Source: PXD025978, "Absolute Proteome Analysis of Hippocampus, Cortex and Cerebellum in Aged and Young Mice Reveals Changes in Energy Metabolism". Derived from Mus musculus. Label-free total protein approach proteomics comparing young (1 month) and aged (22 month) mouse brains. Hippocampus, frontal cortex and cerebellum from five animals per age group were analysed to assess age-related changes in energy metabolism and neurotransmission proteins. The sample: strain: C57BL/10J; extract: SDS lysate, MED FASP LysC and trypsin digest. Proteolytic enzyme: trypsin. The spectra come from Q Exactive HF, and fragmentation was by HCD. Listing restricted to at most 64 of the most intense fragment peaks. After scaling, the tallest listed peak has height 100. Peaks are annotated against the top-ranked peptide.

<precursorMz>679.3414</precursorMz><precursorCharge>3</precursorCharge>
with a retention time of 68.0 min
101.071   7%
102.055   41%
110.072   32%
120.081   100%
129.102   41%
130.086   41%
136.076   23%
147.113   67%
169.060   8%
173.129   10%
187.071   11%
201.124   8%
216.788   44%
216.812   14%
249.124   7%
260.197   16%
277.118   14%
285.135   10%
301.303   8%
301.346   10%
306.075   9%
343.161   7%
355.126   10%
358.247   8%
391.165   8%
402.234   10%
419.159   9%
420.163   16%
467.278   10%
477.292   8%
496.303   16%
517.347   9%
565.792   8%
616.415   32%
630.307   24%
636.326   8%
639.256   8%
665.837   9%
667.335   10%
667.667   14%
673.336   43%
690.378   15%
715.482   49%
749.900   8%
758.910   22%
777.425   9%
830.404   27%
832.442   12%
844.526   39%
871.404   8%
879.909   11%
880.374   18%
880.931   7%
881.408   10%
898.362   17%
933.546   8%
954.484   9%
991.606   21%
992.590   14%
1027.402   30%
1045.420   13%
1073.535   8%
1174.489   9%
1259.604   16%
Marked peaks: 147.113 (y1 +K) | 260.197 (y2 +I) | 517.347 (y4 +RT) | 616.415 (y5 +V) | 715.482 (y6 +V) | 358.247 (y6++) | 844.526 (y7 +E) | 991.606 (y8 +F) | 496.303 (y8++) | 690.378 (y12++) | 758.910 (y13++ +H) | 832.442 (y14++ +F) | 636.326 (y17+++ +GAD) | 187.071 (b2 +EG) | 1045.420 (b10) | 129.102 (y1-H2O) | 130.086 (y1-NH3) | 749.900 (y13-H2O++) | 169.060 (b2-H2O) | 355.126 (b4-H2O) | 639.256 (b6-H2O) | 898.362 (b9-H2O) | 1027.402 (b10-H2O) | 1174.489 (b11-H2O) | 879.909 (b16-H2O++) | 102.055 (a1) | 673.336 (parent-H2O+++) | 249.124 (int EF-CO) | 277.118 (int EF) | 285.135 (int FH) | 110.072 (imm(H)) | 120.081 (imm(F))
Proposed sequence: EGADFHTSAEFEVVRTIK
ID confidence: very strong
Modified residues: none
Molecular formula: C90H138N24O30
Precursor error: +0.6 ppm
Intensity explained: 66%
Order not fixed by the main ion series: A3-D4, T7-E10, R15-T16